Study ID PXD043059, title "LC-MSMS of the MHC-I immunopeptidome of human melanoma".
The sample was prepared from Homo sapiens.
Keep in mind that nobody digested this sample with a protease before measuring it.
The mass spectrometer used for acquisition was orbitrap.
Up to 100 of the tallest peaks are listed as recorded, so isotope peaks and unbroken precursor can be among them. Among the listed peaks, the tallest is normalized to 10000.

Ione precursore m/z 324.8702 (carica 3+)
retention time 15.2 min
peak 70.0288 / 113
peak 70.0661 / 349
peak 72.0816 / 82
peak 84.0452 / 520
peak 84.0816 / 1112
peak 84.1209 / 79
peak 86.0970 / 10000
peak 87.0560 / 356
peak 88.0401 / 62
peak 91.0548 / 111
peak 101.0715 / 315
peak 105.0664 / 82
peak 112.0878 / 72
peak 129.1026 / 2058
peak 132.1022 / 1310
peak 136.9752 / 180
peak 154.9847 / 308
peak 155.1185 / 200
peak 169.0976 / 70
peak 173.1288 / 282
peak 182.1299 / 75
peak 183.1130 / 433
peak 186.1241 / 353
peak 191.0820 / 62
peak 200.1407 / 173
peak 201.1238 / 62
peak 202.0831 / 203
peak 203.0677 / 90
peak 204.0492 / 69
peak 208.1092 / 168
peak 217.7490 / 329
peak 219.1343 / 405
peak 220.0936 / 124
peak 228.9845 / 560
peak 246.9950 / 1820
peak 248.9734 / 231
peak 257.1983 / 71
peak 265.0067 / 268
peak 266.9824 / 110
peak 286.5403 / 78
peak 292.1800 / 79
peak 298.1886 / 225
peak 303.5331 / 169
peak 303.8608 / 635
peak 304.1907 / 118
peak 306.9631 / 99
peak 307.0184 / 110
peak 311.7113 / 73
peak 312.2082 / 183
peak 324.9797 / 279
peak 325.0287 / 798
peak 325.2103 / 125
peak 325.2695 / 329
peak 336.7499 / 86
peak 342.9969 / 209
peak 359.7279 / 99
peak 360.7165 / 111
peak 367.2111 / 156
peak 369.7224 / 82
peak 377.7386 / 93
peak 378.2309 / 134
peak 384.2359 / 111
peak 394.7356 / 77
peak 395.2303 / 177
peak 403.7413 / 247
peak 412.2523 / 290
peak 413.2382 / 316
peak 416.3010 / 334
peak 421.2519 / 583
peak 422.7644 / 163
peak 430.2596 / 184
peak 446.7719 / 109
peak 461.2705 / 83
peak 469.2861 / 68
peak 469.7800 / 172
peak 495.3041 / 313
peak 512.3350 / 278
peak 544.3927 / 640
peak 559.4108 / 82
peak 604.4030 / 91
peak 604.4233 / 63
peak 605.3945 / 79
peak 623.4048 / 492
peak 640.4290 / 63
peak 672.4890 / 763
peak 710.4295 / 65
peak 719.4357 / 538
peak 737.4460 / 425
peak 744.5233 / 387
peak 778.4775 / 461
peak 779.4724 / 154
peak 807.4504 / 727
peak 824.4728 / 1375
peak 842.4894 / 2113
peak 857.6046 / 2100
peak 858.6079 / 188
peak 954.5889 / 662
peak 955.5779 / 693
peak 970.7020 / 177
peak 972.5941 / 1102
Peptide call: QVRKKNSL - secure
Monoisotopic mass: 971.5876 Da | Matched intensity: 46% | Backbone bonds with an ion: 6 of 7 | From protein: Suppressor of SWI4 1 homolog (PPAN, Q9NQ55) | Protein positions: 63-70 | Taxon: Homo sapiens | Observed mass: 971.589 Da | Order not fixed by the main ion series: V2-R3
Peak assignments: 72.08 immonium V; 84.05 immonium Q-NH3; 84.08 immonium K-NH3; 86.10 immonium L/I; 87.06 immonium N; 101.07 a1; 112.09 immonium R-NH3; 132.10 y1; 200.14 a2; 201.12 y2-H2O; 202.08 internal NS; 219.13 y2; 257.20 internal KK; 311.71 b5-H2O^2; 312.21 b5-NH3^2; 367.21 b3-NH3; 377.74 b6^2; 384.24 b3; 412.25 b7-H2O^2; 421.25 b7^2; 422.76 y7^2; 461.27 y4; 495.30 b4-NH3; 512.34 b4; 623.40 b5-NH3; 640.43 b5; 737.45 b6-NH3; 824.47 b7-NH3; 972.59 precursor